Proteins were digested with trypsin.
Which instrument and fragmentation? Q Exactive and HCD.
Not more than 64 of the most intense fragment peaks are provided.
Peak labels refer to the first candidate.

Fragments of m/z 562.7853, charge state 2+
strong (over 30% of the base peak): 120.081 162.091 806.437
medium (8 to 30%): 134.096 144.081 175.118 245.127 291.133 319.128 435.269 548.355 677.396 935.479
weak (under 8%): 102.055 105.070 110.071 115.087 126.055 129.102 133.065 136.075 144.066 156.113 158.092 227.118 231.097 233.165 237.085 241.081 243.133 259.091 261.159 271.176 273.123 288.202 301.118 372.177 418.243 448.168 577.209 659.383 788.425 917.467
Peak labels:
  162.091 a1+
  120.081 immonium F
  806.437 y6+
  291.133 a2+
  175.118 y1+
  548.355 y4+
  677.396 y5+
  935.479 y7+
  319.128 b2+
  435.269 y3+
  102.055 immonium E
  271.176 y2-NH3+
  788.425 y6-H2O+
  288.202 y2+
  418.243 y3-NH3+
  233.165 internal LF-CO
  259.091 internal EE
  917.467 y7-H2O+
  301.118 b2-H2O+
  261.159 internal LF
  158.092 y1-NH3+
  659.383 y5-H2O+
  372.177 internal EEL
  241.081 internal EE-H2O
  231.097 internal EE-CO
  243.133 internal EL
  448.168 b3+
  577.209 b4+
Match: [+42.0106]-FEEELFLR
How sure: high
Calculated monoisotopic mass: 1123.5550 Da
Precursor mass error: +1.0 ppm
Explained intensity: 85%
Precursor neutral mass: 1123.556 Da